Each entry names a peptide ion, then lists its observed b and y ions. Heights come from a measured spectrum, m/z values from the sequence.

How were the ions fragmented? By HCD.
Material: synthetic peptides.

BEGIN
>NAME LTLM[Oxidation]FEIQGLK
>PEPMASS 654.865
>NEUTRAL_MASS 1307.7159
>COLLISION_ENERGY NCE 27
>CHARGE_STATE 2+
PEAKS
147.11:14 y1
215.14:35 b2
260.20:3 y2
317.22:24 y3
328.22:5 b3
445.28:16 y4
475.26:15 b4
491.26:26 y8²⁺
547.80:84 y9²⁺
558.36:19 y5
598.32:22 y10²⁺
622.33:3 b5
687.40:31 y6
751.37:5 b6
834.47:100 y7
864.45:3 b7
981.51:71 y8
992.51:3 b8
1049.53:2 b9
1094.59:45 y9
1162.62:2 b10
1195.64:9 y10
END

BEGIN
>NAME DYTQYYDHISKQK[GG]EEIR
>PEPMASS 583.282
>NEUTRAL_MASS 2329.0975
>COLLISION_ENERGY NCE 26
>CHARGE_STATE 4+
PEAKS
175.12:2 y1
279.10:14 b2
288.20:5 y2
380.15:4 b3
417.25:1 y3
461.26:2 y10³⁺
546.29:3 y4
553.95:6 y12³⁺
566.31:6 y8²⁺
608.31:27 y13³⁺
622.85:5 y9²⁺
650.99:16 y14³⁺
684.68:100 y15³⁺
691.38:7 y10²⁺
748.89:6 y11²⁺
830.43:12 y12²⁺
911.96:21 y13²⁺
1131.61:2 y8
END

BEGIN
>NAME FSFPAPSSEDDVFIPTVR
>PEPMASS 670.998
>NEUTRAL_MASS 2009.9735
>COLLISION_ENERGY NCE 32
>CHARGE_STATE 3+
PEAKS
175.12:19 y1
235.11:9 b2
236.65:2 y4²⁺
274.19:3 y2
375.24:3 y3
382.18:2 b3
472.29:100 y4
479.23:3 b4
550.27:8 b5
585.37:26 y5
732.44:53 y6
815.41:1 y15²⁺
831.51:4 y7
1061.56:4 y9
1180.48:14 b11
1190.61:1 y10
1277.64:3 y11
1279.55:7 b12
1364.67:2 y12
1426.62:3 b13
1461.72:1 y13
END

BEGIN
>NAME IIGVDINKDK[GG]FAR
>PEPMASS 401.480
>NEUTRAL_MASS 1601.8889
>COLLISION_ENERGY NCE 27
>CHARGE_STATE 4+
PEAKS
175.12:9 y1
227.18:22 b2
246.16:7 y2
284.20:5 b3
393.22:12 y3
439.75:18 y6²⁺
440.57:3 y10³⁺
496.77:61 y7²⁺
497.28:29 y12³⁺
498.29:11 b5
553.31:21 y8²⁺
610.82:100 y9²⁺
635.36:10 y4
660.36:22 y10²⁺
688.87:39 y11²⁺
750.39:24 y5
878.48:7 y6
992.53:9 y7
END

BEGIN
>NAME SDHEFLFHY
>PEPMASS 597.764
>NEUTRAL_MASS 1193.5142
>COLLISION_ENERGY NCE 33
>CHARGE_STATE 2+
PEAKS
182.08:19 y1
203.07:6 b2
319.14:100 y2
340.13:43 b3
466.21:27 y3
469.17:49 b4
496.73:68 y7²⁺
507.23:24 b8²⁺
554.25:11 y8²⁺
579.29:12 y4
616.24:58 b5
726.36:31 y5
729.32:77 b6
855.40:28 y6
876.39:59 b7
992.46:7 y7
END

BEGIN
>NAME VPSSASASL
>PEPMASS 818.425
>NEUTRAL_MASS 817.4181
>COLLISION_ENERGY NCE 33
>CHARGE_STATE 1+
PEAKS
132.10:2 y1
197.13:14 b2
219.13:7 y2
284.16:7 b3
290.17:2 y3
371.19:15 b4
377.20:2 y4
442.23:25 b5
448.24:2 y5
529.26:11 b6
535.27:2 y6
600.30:19 b7
687.33:8 b8
719.36:100 y8
END

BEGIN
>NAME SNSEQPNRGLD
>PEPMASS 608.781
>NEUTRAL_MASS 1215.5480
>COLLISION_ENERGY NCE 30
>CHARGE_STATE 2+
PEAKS
134.04:2 y1
202.08:25 b2
289.11:10 b3
336.18:1 y6²⁺
400.21:2 y7²⁺
418.16:8 b4
460.25:3 y4
485.72:3 b9²⁺
542.26:4 b10²⁺
546.22:4 b5
565.27:1 y10²⁺
574.29:2 y5
671.35:100 y6
799.41:22 y7
913.41:3 b8
928.45:15 y8
970.43:5 b9
1015.48:21 y9
END

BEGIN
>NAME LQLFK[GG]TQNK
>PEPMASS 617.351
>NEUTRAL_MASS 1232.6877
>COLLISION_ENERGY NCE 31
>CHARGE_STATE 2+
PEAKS
147.11:6 y1
242.15:75 b2
261.16:12 y2
355.23:16 b3
389.21:10 y3
440.24:5 y6²⁺
490.26:33 y4
496.78:3 y7²⁺
732.40:37 y5
879.47:58 y6
992.55:100 y7
1120.61:3 y8
END

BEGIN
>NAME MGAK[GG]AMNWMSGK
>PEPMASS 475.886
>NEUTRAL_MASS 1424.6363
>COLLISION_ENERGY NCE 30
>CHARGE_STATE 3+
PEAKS
147.11:34 y1
189.07:22 b2
204.13:34 y2
260.11:11 b3
291.17:97 y3
304.65:3 y5²⁺
422.21:100 y4
502.24:9 b4
573.28:40 b5
583.78:15 y9²⁺
608.29:66 y5
619.29:9 y10²⁺
647.81:11 y11²⁺
704.32:20 b6
722.33:60 y6
818.36:14 b7
924.41:28 y8
1004.44:5 b8
END

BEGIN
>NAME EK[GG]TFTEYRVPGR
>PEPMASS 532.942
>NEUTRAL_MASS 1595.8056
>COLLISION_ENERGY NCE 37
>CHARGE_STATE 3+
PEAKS
175.12:6 y1
292.68:1 y5²⁺
329.19:9 y3
372.19:2 b2
374.22:26 y6²⁺
428.26:5 y4
438.74:4 y7²⁺
473.24:2 b3
489.26:29 y8²⁺
562.80:44 y9²⁺
613.32:100 y10²⁺
734.39:3 y11²⁺
END

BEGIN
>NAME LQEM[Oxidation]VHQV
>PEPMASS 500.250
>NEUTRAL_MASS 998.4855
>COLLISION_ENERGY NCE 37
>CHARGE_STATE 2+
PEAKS
118.09:5 y1
242.15:39 b2
246.14:21 y2
315.16:2 y5²⁺
371.19:8 b3
377.68:2 b6²⁺
383.20:100 y3
482.27:18 y4
518.23:3 b4
617.30:1 b5
629.31:14 y5
754.36:2 b6
758.35:30 y6
886.41:5 y7
END

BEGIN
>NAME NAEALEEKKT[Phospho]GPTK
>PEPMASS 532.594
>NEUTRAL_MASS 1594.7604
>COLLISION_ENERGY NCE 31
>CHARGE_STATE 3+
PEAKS
147.11:15 y1
186.09:56 b2
248.16:9 y2
315.13:17 b3
345.21:7 y3
402.23:39 y4
420.22:5 y7²⁺
499.25:4 b5
549.27:27 y9²⁺
605.81:59 y10²⁺
641.33:100 y11²⁺
705.85:79 y12²⁺
711.34:19 y6
741.37:41 y13²⁺
839.44:11 y7
1097.52:6 y9
END